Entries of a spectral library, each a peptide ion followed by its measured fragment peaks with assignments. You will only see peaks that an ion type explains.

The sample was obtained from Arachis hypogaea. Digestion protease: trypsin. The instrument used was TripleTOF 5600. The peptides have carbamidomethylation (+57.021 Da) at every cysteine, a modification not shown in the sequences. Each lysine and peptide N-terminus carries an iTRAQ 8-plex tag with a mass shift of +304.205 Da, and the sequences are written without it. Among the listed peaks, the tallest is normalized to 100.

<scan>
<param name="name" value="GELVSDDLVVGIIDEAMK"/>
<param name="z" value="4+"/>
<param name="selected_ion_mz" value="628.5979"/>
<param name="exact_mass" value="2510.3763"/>
<mz_values>604.354 1020.525 582.354 703.419 897.464 1133.617 362.236 463.276 1010.537 576.358 653.402 790.464 905.474 1232.690 431.179 358.159 1180.645 764.437 772.446</mz_values>
<intensity_values>100 50 35 29 24 24 21 17 15 13 12 10 10 10 9 8 8 7 6</intensity_values>
<ann>"b3" "b7" "y2" "b4" "y5" "b8" "b1" "a2" "y6" "a3" "y3" "b5" "b6" "b9" "internal SDDL" "internal IDE" "y8" "y4-H2O" "b5-H2O"</ann>
</scan>
Estimated probability: 99%

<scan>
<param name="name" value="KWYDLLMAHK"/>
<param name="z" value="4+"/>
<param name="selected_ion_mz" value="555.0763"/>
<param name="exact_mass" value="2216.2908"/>
<mz_values>1201.676 451.319 110.070 588.380 136.075 1314.766 737.505 159.092 714.430 923.593 473.243 1286.775 1086.666 465.178 895.599</mz_values>
<intensity_values>100 63 58 49 38 34 31 27 21 16 12 9 9 9 8</intensity_values>
<ann>"b4" "y1" "imm H" "y2" "imm Y" "b5" "b1" "imm W" "b6²⁺" "b2" "internal DLLM" "a5" "b3" "internal WYD" "a2"</ann>
</scan>
Estimated probability: 99%

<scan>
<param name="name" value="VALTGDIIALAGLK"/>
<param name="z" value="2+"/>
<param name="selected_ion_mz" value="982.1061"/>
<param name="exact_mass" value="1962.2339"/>
<mz_values>404.278 451.316 475.312 588.396 861.492 974.593 621.423 989.656 1102.745 1158.706 689.450 692.467 805.531 1271.808 1375.856 560.406 746.474 564.406 447.318 1342.821</mz_values>
<intensity_values>100 73 59 52 39 38 32 24 21 20 17 16 15 14 13 12 11 11 11 11</intensity_values>
<ann>"b1" "y1" "b2" "b3" "b6" "b7" "y3" "y7" "y8" "b9" "b4" "y4" "y5" "b10" "y11" "a3" "b5" "y2" "a2" "b11"</ann>
</scan>
Estimated probability: 90%

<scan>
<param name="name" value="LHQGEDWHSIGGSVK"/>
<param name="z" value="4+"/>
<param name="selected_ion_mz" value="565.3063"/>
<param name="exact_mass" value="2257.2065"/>
<mz_values>110.070 418.293 451.316 555.353 751.457 159.090 984.494 550.387 173.128 390.302 527.360 225.097 683.403 967.471 266.122 1142.586 694.435 869.465 201.121 187.071 740.435 101.069 864.544 1376.657 655.420 951.563 1394.668 1170.577</mz_values>
<intensity_values>100 81 64 31 21 21 19 15 15 10 9 8 7 7 7 6 5 5 5 4 4 4 4 3 3 3 3 3</intensity_values>
<ann>"imm H" "b1" "y1" "b2" "y5" "imm W" "b6" "y2" "internal SI-CO" "a1" "a2" "internal HS" "b3" "b6-NH3" "internal HQ" "a7" "y4" "b5" "internal SI" "internal GE" "b4" "imm Q" "y6" "b9-H2O" "a3" "y7" "b9" "b7"</ann>
</scan>
Estimated probability: 99%

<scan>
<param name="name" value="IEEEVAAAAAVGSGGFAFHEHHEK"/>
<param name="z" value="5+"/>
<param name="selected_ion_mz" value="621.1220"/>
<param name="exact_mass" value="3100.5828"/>
<mz_values>805.423 676.375 418.289 110.071 214.116 547.329 451.325 1743.872 580.360 386.156 904.496 285.154 975.529 983.511 717.413 390.299 404.164 359.210 634.324 669.848 1046.576 1842.907 519.347 854.466</mz_values>
<intensity_values>100 53 48 38 36 35 25 20 14 13 13 13 11 9 8 7 7 7 7 6 6 6 6 6</intensity_values>
<ann>"b4" "b3" "b1" "imm H" "internal AAA" "b2" "y1" "y13" "y2" "internal HEH-H2O" "b5" "internal AAAA" "b6" "y5" "y3" "a1" "internal HEH" "y3²⁺" "y7²⁺" "y8²⁺" "b7" "y14" "a2" "y4"</ann>
</scan>
Estimated probability: 99%